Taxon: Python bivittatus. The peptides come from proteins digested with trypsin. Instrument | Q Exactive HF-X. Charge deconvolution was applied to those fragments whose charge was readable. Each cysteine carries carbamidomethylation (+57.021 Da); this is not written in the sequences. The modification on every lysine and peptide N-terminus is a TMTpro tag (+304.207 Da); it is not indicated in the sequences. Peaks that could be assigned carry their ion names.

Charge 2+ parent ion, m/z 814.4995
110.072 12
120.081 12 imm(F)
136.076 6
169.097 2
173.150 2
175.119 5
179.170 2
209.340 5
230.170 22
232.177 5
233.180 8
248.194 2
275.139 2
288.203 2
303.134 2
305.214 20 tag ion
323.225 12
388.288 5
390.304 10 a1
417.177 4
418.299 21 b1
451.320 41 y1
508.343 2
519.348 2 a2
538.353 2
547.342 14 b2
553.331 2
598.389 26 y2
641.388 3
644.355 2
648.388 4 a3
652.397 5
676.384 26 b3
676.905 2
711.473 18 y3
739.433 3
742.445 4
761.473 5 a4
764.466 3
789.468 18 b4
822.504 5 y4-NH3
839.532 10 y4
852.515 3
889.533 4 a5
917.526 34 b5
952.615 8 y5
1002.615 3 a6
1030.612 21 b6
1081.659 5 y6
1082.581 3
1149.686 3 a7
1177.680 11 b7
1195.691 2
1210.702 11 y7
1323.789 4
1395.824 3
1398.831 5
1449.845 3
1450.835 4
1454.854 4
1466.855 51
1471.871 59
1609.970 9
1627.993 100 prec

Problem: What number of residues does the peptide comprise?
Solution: Residues: 8.

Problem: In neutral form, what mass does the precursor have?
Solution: It comes to 1626.984 Da, via (m/z − 1.00728) × 2.

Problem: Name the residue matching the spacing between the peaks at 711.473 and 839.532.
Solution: Observed 128.059, residue mass 128.059, matched to glutamine (Q).

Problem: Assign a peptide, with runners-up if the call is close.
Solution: LEELQLFK [0.85] / LEELQIFK [0.15]
I/L variants: identical fragment masses.

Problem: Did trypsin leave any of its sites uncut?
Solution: No site was missed.

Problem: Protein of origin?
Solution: Pseudouridylate synthase 7 homolog (PUS7, A0A9F2N4F5), residues 170 to 177 (other genes whose proteins hold it: 1).